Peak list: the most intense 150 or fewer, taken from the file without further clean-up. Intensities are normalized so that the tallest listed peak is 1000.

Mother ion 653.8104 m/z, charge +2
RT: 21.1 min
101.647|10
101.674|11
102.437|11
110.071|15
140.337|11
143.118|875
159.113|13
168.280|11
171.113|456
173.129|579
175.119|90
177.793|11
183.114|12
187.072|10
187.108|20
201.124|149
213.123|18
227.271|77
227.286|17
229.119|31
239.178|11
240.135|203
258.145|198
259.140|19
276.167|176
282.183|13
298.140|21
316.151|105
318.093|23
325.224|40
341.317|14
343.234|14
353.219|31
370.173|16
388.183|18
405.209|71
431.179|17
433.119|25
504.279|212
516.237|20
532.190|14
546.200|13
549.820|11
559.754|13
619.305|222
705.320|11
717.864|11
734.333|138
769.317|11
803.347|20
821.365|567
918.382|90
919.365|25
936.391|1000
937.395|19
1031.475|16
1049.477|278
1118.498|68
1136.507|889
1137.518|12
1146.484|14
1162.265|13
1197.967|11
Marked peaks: 175.119: y1+ +R, 276.167: y2+ +T, 405.209: y3+ +E, 504.279: y4+ +V, 619.305: y5+ +D, 734.333: y6+ +D, 821.365: y7+ +S, 936.391: y8+ +D, 1049.477: y9+ +L, 1136.507: y10+ +S, 171.113: b2+ +AV, 258.145: b3+ +S, 803.347: b8+, 259.140: y2-NH3+, 388.183: y3-NH3+, 918.382: y8-H2O+, 919.365: y8-NH3+, 1031.475: y9-H2O+, 516.237: y9-H2O++, 1118.498: y10-H2O+, 559.754: y10-H2O++, 240.135: b3-H2O+, 353.219: b4-H2O+, 143.118: a2+, 159.113: int VS-CO, 173.129: int SL-CO, 183.114: int SL-H2O, 187.108: int VS, 201.124: int SL, 229.119: int LD, 298.140: int SLD-H2O, 316.151: int SLD, 318.093: int DSD, 431.179: int LDSD, 433.119: int DSDD, 937.395: y8+ isotope, 1137.518: y10+ isotope
Call: AVSLDSDDVETR
ID confidence: firm, 99%
Monoisotopic mass: 1305.6048 Da | Error: +1.1 ppm | Matched intensity: 94% | Backbone bonds with an ion: 10 of 11 | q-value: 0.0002 | Peptide ends: one end was not made by the enzyme | Order not shown by the fragments: A1-V2

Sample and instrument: Digestion of the proteins employed trypsin. Precursors were fragmented using HCD.